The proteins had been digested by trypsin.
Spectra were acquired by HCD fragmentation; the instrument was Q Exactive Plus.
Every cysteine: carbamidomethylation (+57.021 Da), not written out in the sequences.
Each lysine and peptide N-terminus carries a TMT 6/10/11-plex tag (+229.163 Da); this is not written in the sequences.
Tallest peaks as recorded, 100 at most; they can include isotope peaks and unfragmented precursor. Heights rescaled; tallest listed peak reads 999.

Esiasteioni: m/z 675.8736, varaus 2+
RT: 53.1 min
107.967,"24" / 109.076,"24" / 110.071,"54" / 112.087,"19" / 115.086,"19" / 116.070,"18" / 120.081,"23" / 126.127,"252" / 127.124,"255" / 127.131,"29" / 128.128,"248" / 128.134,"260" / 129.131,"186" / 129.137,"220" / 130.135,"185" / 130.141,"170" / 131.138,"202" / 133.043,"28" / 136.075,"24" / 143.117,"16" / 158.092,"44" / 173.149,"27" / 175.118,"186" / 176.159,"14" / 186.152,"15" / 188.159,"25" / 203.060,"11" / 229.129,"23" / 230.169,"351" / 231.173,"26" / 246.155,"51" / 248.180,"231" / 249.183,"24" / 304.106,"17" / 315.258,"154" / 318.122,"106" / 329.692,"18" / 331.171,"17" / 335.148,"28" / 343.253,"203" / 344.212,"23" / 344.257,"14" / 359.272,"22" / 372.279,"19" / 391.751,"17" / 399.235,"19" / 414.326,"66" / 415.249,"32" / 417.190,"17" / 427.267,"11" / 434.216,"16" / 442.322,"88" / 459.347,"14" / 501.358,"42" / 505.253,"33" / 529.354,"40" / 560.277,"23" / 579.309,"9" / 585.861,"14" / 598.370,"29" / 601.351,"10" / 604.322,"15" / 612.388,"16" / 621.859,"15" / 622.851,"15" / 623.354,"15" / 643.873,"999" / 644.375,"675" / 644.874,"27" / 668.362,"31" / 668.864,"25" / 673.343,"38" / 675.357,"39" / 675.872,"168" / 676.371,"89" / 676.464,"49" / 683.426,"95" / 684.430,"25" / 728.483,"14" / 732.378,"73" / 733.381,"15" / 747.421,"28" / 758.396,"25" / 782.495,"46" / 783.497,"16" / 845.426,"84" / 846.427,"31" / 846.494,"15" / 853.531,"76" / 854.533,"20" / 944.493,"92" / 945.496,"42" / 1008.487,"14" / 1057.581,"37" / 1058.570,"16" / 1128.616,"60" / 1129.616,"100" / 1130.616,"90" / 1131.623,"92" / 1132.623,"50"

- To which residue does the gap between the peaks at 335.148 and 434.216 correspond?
  Delta = 99.068; match: valine (V) (residue mass 99.068).

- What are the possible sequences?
  LVSM(+15.99)AVAVCR
Match probability: 99%
Other contenders: none in contention

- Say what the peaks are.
  112.087 = immonium R-NH3, 126.127 = reporter, 127.124 = reporter, 127.131 = reporter, 128.128 = reporter, 128.134 = reporter, 129.131 = reporter, 129.137 = reporter, 130.135 = reporter, 130.141 = reporter, 131.138 = reporter, 133.043 = immonium C(cam), 158.092 = y1-NH3, 175.118 = y1, 230.169 = intact tag, 231.173 = intact tag iso1, 315.258 = a1, 318.122 = y2-NH3, 335.148 = y2, 343.253 = b1, 344.257 = b1 iso1, 414.326 = a2, 417.190 = y3-NH3, 434.216 = y3, 442.322 = b2, 501.358 = a3, 505.253 = y4, 529.354 = b3, 604.322 = y5, 612.388 = b4-CH4SO, 643.873 = precursor-CH4SO²⁺, 644.375 = precursor-CH4SO²⁺ iso1, 644.874 = precursor-CH4SO²⁺ iso2, 675.872 = precursor²⁺, 676.371 = precursor²⁺ iso1, 683.426 = b5-CH4SO, 684.430 = b5-CH4SO iso1, 747.421 = b5, 758.396 = y7-CH4SO, 782.495 = b6-CH4SO, 783.497 = b6-CH4SO iso1, 845.426 = y8-CH4SO, 846.427 = y8-CH4SO iso1, 846.494 = b6, 853.531 = b7-CH4SO, 854.533 = b7-CH4SO iso1, 944.493 = y9-CH4SO, 945.496 = y9-CH4SO iso1, 1008.487 = y9

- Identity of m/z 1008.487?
  The peak at m/z 1008.487 is y9: the last 9 residues (VSMAVAVCR), charge 1+.

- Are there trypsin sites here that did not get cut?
  No missed sites.

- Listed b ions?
  b1, b2, b3, b5 and b6.